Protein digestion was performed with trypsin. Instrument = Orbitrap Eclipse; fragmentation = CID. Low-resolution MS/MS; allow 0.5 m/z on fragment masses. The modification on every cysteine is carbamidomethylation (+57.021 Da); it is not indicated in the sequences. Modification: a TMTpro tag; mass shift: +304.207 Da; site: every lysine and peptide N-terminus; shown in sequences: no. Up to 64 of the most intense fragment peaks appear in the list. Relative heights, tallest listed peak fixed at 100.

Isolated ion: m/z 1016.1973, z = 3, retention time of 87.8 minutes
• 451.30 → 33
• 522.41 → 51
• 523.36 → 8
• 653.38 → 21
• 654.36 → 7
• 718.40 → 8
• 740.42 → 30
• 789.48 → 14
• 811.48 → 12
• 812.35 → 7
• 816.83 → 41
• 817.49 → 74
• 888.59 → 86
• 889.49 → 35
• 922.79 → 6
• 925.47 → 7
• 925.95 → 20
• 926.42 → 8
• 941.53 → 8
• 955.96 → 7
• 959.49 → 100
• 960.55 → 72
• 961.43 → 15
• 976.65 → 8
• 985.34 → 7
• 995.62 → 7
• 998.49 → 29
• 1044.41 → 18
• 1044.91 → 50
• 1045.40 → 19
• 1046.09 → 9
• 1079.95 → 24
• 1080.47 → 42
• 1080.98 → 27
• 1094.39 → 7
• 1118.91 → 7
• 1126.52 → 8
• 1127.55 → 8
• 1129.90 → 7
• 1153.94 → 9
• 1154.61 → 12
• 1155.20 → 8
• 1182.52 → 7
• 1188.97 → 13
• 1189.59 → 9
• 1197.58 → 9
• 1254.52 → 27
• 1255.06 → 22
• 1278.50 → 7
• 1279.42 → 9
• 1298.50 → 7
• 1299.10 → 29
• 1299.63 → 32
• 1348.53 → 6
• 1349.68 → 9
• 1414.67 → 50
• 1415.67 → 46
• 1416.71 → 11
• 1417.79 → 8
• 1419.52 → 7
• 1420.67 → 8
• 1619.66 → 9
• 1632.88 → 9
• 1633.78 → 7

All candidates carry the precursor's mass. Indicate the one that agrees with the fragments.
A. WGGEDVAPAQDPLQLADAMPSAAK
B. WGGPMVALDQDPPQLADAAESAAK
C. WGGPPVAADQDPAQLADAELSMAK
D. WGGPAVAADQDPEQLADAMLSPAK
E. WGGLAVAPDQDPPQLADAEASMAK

Candidate E: WGGLAVAPDQDPPQLADAEASMAK. How many b and y ions match? 4 for A, 3 for B, 6 for C, 6 for D and 20 for E.

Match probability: 0.99
What each peak is:
451.30 y1
522.41 y2
653.38 y3
740.42 y4
811.48 y5
1126.52 y8
1197.58 y9
1632.88 y13
816.83 y13(2+)
1044.41 y17(2+)
1080.47 y18(2+)
1129.90 y19(2+)
1278.50 y23(2+)
718.40 b4
789.48 b5
888.59 b6
959.49 b7
1299.63 b10
1414.67 b11
925.95 b15(2+)
1153.94 b20(2+)
1299.10 b23(2+)
1420.67 y11-H2O
941.53 b7-H2O
523.36 y2 iso1
654.36 y3 iso1
812.35 y5 iso1
889.49 b6 iso1
960.55 b7 iso1
1415.67 b11 iso1
1633.78 y13 iso1